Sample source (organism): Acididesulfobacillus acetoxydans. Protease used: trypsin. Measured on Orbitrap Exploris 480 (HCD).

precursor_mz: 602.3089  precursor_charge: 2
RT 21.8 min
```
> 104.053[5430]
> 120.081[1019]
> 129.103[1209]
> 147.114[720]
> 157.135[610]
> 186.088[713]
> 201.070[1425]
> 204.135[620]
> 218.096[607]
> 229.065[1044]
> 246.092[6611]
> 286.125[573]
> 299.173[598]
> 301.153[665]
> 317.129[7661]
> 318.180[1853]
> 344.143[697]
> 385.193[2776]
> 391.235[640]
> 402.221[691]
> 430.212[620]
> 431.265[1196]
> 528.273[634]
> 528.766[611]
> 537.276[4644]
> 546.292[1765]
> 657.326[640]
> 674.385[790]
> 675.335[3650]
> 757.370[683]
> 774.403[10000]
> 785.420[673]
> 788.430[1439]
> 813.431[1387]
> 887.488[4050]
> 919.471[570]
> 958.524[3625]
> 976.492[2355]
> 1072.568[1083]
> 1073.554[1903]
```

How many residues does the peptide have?
11 amino acid residues.

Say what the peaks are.
  104.05 imm. M
  129.10 y1-H2O
  147.11 y1
  186.09 internal NA
  204.14 y2
  218.10 a2
  229.07 b2-NH3
  246.09 b2
  299.17 internal NAI
  301.15 y3-NH3
  317.13 b3
  318.18 y3
  402.22 a4
  430.21 b4
  431.27 y4
  546.29 y5
  657.33 y6-H2O
  675.34 y6
  757.37 y7-NH3
  774.40 y7
  887.49 y8
  958.52 y9
  1072.57 y10

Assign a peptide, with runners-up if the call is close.
MNAIVEDLNGK (high)

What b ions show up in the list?
b2, b3 and b4.

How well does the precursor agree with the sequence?
The calculated value is m/z 602.3055, and the resulting error is +5.6 ppm.

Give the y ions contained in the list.
y1, y2, y3, y4, y5, y6, y7, y8, y9 and y10.